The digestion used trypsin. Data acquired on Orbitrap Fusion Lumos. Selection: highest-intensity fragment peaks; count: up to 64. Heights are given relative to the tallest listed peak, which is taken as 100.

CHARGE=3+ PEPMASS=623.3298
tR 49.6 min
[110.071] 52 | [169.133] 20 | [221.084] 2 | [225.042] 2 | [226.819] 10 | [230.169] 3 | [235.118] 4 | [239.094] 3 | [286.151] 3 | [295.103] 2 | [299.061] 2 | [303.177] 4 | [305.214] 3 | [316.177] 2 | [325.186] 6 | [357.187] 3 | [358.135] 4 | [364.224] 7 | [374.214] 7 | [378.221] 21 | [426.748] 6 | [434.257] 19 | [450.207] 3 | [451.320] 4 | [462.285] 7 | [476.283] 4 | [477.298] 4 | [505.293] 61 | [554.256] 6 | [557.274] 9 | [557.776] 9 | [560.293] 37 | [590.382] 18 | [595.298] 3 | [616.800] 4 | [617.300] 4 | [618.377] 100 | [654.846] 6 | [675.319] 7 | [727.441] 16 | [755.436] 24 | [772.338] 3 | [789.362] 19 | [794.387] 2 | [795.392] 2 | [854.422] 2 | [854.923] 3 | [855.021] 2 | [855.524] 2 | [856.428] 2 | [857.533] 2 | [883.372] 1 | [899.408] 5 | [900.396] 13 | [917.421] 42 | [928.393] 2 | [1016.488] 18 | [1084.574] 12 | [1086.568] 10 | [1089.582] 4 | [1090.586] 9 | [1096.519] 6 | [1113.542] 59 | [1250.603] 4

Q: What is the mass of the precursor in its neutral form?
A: 1866.968 Da, which is the difference m/z − 1.00728 multiplied by 3.

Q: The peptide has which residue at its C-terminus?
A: R = arginine.

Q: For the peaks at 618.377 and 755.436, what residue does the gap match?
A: The residue matching the gap of 137.059 is histidine (H), residue mass 137.059.

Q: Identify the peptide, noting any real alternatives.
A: {"[TMTpro]-EALHPVQNDWAQR": "99%"}

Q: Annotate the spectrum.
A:
| m/z | ion |
|---|---|
| 618.377 | b3 |
| 505.293 | b2 |
| 1113.542 | y9 |
| 110.071 | imm. H |
| 917.421 | y7 |
| 560.293 | y4 |
| 755.436 | b4 |
| 378.221 | b4 2+ |
| 789.362 | y6 |
| 434.257 | b1 |
| 1016.488 | y8 |
| 590.382 | a3 |
| 727.441 | a4 |
| 900.396 | y7-NH3 |
| 557.776 | y9 2+ iso1 |
| 557.274 | y9 2+ |
| 374.214 | y3 |
| 675.319 | y5 |
| 554.256 | internal-PVQND |
| 654.846 | b9 2+ |
| 1096.519 | y9-NH3 |
| 426.748 | b5 2+ |
| 325.186 | internal-PVQ |
| 899.408 | y7-H2O |
| 235.118 | internal-HP |
| 358.135 | internal-QND |
| 617.300 | y10-H2O 2+ iso1 |
| 477.298 | a2 |
| 476.283 | b6 2+ |
| 616.800 | y10-H2O 2+ |
| 1250.603 | y10 |
| 303.177 | y2 |
| 357.187 | y3-NH3 |
| 450.207 | y7-H2O 2+ |
| 772.338 | y6-NH3 |
| 305.214 | cleaved tag |
| 286.151 | y2-NH3 |